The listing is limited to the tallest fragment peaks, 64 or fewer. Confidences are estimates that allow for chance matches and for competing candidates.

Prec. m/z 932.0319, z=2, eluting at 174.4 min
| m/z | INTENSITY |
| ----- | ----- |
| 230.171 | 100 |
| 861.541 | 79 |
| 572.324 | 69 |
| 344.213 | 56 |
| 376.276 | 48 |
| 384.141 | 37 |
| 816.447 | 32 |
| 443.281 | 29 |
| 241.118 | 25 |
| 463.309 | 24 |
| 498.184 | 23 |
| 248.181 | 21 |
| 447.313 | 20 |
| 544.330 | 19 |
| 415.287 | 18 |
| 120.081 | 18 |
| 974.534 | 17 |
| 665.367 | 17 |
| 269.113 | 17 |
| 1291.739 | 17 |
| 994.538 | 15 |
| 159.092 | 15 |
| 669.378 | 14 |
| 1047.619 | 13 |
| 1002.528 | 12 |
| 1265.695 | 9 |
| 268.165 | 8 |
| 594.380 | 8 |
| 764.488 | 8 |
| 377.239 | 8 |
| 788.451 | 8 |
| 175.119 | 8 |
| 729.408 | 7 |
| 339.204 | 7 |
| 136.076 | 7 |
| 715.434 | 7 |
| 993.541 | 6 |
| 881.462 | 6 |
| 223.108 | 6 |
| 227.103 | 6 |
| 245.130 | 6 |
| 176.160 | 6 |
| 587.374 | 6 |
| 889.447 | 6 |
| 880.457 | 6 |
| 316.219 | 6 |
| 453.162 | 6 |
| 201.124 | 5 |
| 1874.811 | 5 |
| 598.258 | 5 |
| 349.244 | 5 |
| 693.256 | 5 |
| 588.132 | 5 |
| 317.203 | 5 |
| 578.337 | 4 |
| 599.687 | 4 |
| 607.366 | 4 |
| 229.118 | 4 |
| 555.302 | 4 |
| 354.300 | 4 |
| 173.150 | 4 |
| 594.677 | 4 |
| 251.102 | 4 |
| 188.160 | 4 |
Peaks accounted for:
  120.081 imm(F)
  159.092 imm(W)
  201.124 int VE-CO
  227.103 int EP
  229.118 int VE
  230.171 cleaved tag
  245.130 int PF
  268.165 int PGL
  316.219 a_1
  344.213 b_1
  376.276 y_1
  415.287 a_2
  443.281 b_2
  447.313 y_2
  544.330 a_3
  555.302 b_3-NH3
  572.324 b_3
  594.380 y_3
  669.378 b_4
  764.488 y_5
  788.451 a_5
  816.447 b_5
  861.541 y_6
  974.534 a_6
  1002.528 b_6
  1047.619 y_7
  1291.739 y_9
Hits:
* [TMT6plex]-NVEPFWPGLFAK[TMT6plex] [confident, 99%]
Modifications: a TMT 6/10/11-plex tag on the N-terminus and a TMT 6/10/11-plex tag on K12
Molecular formula: C86[13C]8H137N17[15N]2O20
Explained intensity: 65%
Bond coverage: 10 of 11
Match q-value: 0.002
From protein: Large ribosomal subunit protein P1 (RPLP1, P05386)
Protein positions: 38-49
Termini: one end was not made by the enzyme

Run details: The sample material stems from Homo sapiens. Recorded for this sample: material: lung tissue; clinical group: never-smoker lung adenocarcinoma without EGFR or ALK alteration; extract: tryptic peptides, high-pH reversed-phase fraction, global proteome; fraction: 23. Cleavage enzyme: trypsin. How were the spectra acquired? On Q Exactive, using HCD.